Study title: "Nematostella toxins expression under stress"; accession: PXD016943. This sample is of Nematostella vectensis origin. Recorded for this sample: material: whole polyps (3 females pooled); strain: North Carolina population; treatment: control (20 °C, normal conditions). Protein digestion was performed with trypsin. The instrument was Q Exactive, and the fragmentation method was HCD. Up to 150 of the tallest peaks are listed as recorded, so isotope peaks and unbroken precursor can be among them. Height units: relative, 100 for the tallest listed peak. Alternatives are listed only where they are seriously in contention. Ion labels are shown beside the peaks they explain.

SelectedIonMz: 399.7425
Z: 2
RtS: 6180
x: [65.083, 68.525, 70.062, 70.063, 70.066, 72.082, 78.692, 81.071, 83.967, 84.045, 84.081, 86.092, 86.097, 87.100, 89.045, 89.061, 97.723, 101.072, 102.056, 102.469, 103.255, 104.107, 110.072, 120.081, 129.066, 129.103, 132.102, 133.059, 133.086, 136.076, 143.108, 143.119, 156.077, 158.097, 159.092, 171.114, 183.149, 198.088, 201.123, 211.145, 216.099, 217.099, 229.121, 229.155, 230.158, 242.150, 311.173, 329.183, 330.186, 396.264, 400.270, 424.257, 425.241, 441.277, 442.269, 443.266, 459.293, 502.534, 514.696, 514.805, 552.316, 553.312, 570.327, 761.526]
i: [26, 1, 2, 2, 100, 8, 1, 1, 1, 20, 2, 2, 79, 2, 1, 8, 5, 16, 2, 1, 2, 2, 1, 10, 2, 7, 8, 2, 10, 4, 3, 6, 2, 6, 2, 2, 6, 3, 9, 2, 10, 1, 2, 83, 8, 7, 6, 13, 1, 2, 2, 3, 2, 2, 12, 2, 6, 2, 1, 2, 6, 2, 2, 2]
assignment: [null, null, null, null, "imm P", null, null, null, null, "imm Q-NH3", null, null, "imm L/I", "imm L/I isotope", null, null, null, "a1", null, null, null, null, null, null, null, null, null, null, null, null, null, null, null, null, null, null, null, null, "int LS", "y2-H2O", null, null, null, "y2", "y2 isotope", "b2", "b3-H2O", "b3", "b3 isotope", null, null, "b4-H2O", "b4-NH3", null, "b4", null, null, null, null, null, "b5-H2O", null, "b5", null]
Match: QLSLQIP (more likely than not)
Neutral mass: 797.470 Da